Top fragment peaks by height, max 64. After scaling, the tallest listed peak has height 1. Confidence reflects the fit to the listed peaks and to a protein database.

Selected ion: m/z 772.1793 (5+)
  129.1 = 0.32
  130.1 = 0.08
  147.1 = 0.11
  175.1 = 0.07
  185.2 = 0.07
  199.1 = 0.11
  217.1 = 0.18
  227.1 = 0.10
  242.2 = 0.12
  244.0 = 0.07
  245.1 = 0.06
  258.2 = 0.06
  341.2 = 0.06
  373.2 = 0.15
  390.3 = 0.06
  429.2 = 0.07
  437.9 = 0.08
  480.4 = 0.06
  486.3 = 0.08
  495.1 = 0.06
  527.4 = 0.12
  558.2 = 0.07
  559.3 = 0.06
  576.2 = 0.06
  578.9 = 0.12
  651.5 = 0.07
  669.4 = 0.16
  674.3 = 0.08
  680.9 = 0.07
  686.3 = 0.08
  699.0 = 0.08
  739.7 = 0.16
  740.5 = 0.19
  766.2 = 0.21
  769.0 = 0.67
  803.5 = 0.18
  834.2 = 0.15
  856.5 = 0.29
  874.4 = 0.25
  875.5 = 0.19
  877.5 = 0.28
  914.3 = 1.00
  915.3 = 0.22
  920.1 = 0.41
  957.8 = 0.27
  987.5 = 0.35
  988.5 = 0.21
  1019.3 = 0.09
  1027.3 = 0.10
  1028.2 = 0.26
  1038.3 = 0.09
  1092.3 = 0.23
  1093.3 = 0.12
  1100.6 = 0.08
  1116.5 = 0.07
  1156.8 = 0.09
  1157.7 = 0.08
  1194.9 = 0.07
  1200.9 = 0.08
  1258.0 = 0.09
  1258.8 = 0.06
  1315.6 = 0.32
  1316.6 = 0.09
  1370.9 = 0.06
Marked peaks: y1 (147.1); y3 (373.2); y6 (669.4); y14^2+ (834.2); y17^2+ (1027.3); y18^2+ (1092.3); y19^2+ (1156.8); y21^2+ (1258.0); y23^3+ (920.1); b6 (527.4); b7 (674.3); b8 (803.5); b9 (874.4); b9^2+ (437.9); b10 (987.5); b11 (1100.6); y2-H2O (258.2); y6-H2O (651.5); b9-H2O (856.5); y1-H2O or b3^2+ (129.1); y24^3+ or b18-H2O^2+ (957.8); b10 isotope (988.5)
ID: AKGGNVFEALIQDDSEEEEEEEENRVLKPAKPEK (0.99)
Formula: C164H262N44O63
Theoretical neutral mass: 3855.8650 Da
Share of listed intensity explained: 39%
Cleavages seen: 14 of 33
Taxon: Mus musculus
Measured neutral mass: 3855.860 Da

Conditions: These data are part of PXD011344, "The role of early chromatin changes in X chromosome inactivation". The sample analysed here came from Mus musculus. Conditions of this sample: strain: TX1072 female embryonic stem cell line or derived clone; material: embryonic stem cell nuclear extract; extract: anti-FLAG immunoprecipitation, on-bead digest. Peptides were generated by digestion with trypsin. Instrument = Orbitrap Fusion; fragmentation = HCD. Fragments were measured at unit resolution, so match them within 0.5 m/z.